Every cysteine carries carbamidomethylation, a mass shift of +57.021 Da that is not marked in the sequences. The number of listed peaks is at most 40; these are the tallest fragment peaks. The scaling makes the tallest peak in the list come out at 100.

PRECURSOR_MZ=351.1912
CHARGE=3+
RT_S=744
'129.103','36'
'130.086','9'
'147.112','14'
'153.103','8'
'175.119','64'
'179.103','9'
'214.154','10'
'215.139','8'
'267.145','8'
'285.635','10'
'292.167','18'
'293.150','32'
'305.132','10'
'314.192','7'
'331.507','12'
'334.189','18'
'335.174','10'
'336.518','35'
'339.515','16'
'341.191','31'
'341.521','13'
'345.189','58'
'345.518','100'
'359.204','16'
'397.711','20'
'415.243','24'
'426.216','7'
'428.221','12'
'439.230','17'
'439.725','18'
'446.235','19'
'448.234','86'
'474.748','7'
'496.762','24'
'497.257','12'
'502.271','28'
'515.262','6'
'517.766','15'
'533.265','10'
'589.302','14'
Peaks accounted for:
mz,ion
345.518,precursor-NH3+++
448.234,y8++
175.119,y1
345.189,precursor-H2O+++
341.191,b3-H2O
502.271,y4-NH3
415.243,y3-NH3
397.711,y7++
446.235,b4
439.725,y8-NH3++
439.230,b8++
359.204,b3
589.302,y5-NH3
428.221,b4-H2O
533.265,b5
314.192,y2-NH3
515.262,b5-H2O
ID: RTTSSSTRR
Chance of being right: 99%
Other contenders: none found
Formula: C39H74N18O16
Error: -1.2 ppm
Matched intensity: 61%
Bonds covered: 6 of 8
From protein: Keratin, type II cytoskeletal 1 (KRT1, P04264)
Position in protein: 30-38
Organism: Homo sapiens

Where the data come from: The biological material was derived from Dicentrarchus labrax. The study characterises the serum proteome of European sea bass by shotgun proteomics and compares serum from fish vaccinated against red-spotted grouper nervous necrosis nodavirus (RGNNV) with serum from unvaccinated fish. Conditions of this sample: material: blood serum. Digest: trypsin. Mass spectrometer used: Orbitrap Exploris 480.